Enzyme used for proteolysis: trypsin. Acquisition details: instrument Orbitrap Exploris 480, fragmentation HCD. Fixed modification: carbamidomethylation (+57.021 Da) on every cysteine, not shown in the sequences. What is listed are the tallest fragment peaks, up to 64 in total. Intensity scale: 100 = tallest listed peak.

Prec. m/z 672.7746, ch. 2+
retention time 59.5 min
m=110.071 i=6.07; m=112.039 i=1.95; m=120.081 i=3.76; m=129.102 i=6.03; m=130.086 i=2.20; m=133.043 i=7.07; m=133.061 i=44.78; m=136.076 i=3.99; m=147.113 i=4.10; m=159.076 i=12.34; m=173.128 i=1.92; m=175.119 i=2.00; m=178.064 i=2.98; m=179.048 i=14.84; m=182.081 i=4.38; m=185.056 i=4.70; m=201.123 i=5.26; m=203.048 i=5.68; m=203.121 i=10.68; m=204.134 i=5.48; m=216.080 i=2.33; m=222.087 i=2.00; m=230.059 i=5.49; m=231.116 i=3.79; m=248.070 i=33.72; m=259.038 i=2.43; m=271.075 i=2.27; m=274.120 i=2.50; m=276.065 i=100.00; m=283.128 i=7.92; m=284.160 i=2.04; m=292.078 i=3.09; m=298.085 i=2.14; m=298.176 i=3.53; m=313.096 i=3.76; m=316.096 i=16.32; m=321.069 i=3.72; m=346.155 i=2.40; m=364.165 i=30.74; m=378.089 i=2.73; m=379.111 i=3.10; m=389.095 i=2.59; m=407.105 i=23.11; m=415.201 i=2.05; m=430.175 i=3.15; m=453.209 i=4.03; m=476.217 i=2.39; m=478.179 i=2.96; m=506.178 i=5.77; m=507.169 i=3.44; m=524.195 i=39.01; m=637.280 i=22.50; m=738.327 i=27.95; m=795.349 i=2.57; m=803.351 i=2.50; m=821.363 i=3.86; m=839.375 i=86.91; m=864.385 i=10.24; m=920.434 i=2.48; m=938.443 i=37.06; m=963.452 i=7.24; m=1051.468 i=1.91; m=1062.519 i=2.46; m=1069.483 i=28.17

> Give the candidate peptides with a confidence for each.
N(+0.98)CMVTTLCCGK (prob. 99%)

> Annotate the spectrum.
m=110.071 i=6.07 none; m=112.039 i=1.95 none; m=120.081 i=3.76 none; m=129.102 i=6.03 y1-H2O; m=130.086 i=2.20 y1-NH3; m=133.043 i=7.07 imm C(cam); m=133.061 i=44.78 none; m=136.076 i=3.99 none; m=147.113 i=4.10 y1; m=159.076 i=12.34 none; m=173.128 i=1.92 int. VT-CO; m=175.119 i=2.00 none; m=178.064 i=2.98 none; m=179.048 i=14.84 none; m=182.081 i=4.38 none; m=185.056 i=4.70 none; m=201.123 i=5.26 int. VT; m=203.048 i=5.68 none; m=203.121 i=10.68 int. MV-CO; m=204.134 i=5.48 y2; m=216.080 i=2.33 none; m=222.087 i=2.00 none; m=230.059 i=5.49 none; m=231.116 i=3.79 int. MV; m=248.070 i=33.72 a2; m=259.038 i=2.43 b2-NH3; m=271.075 i=2.27 none; m=274.120 i=2.50 int. LC; m=276.065 i=100.00 b2; m=283.128 i=7.92 none; m=284.160 i=2.04 none; m=292.078 i=3.09 int. CM; m=298.085 i=2.14 none; m=298.176 i=3.53 none; m=313.096 i=3.76 none; m=316.096 i=16.32 none; m=321.069 i=3.72 int. CC; m=346.155 i=2.40 y3-H2O; m=364.165 i=30.74 y3; m=378.089 i=2.73 int. CCG; m=379.111 i=3.10 a3; m=389.095 i=2.59 b3-H2O; m=407.105 i=23.11 b3; m=415.201 i=2.05 none; m=430.175 i=3.15 none; m=453.209 i=4.03 none; m=476.217 i=2.39 int. TTLC; m=478.179 i=2.96 a4; m=506.178 i=5.77 b4; m=507.169 i=3.44 y4-NH3; m=524.195 i=39.01 y4; m=637.280 i=22.50 y5; m=738.327 i=27.95 y6; m=795.349 i=2.57 none; m=803.351 i=2.50 none; m=821.363 i=3.86 none; m=839.375 i=86.91 y7; m=864.385 i=10.24 none; m=920.434 i=2.48 y8-H2O; m=938.443 i=37.06 y8; m=963.452 i=7.24 none; m=1051.468 i=1.91 y9-H2O; m=1062.519 i=2.46 none; m=1069.483 i=28.17 y9